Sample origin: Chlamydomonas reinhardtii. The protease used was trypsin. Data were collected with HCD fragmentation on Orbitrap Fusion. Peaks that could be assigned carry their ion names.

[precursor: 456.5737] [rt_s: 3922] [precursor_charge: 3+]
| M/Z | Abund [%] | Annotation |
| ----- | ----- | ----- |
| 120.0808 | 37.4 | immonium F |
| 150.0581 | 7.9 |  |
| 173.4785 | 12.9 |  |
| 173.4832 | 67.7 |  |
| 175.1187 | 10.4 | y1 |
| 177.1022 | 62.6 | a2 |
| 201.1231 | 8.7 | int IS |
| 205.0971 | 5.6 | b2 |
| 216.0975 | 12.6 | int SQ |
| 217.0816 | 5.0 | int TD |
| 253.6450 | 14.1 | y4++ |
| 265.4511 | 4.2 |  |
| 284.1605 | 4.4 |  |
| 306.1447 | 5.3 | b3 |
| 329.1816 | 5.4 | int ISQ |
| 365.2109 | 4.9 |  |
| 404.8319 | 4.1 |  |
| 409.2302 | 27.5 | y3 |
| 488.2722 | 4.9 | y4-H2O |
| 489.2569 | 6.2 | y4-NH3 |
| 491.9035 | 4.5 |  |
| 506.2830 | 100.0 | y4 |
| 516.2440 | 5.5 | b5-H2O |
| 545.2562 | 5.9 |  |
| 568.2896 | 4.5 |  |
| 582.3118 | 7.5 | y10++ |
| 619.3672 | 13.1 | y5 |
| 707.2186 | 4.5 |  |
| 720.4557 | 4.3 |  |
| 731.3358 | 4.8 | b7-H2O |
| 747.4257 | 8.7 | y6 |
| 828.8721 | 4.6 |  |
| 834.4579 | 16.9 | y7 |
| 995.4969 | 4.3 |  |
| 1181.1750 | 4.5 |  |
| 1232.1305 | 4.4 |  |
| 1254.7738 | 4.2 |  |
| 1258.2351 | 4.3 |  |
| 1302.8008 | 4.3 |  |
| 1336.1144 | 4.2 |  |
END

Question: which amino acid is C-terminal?
Arginine [R].

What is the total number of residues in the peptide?
Peptide length = 12 residues.

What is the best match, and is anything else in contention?
GFTDISQLPPHR, probability 99%

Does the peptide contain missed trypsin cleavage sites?
Zero missed sites.